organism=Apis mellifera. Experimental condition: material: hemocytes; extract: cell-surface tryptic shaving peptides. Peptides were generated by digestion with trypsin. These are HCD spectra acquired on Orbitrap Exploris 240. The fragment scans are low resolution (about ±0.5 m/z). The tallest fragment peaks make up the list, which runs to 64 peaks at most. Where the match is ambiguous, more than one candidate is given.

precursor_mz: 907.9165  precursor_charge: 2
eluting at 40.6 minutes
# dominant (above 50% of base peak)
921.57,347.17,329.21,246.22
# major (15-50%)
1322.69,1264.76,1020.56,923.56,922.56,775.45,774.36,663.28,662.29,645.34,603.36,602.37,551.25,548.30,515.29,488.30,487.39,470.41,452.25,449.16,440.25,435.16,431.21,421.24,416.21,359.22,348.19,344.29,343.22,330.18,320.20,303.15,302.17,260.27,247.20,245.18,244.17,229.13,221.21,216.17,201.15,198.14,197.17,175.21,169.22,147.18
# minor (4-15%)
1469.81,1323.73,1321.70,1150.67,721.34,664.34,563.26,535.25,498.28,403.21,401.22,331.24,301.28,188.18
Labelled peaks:
  147.18 y1
  260.27 y2
  359.22 y3
  487.39 y4
  602.37 y5
  774.36 y7
  921.57 y8
  1020.56 y9
  1264.76 y11
  1321.70 y12
  246.22 b2
  347.17 b3
  551.25 b5
  470.41 y4-17
  229.13 b2-17
  329.21 b3-18
Hits:
  MNTFGDEVFGDDQVLK, probability 0.99
Modified residues: none
Calculated mass: 1813.8193 Da
Share of listed intensity explained: 39%
Observed mass: 1813.818 Da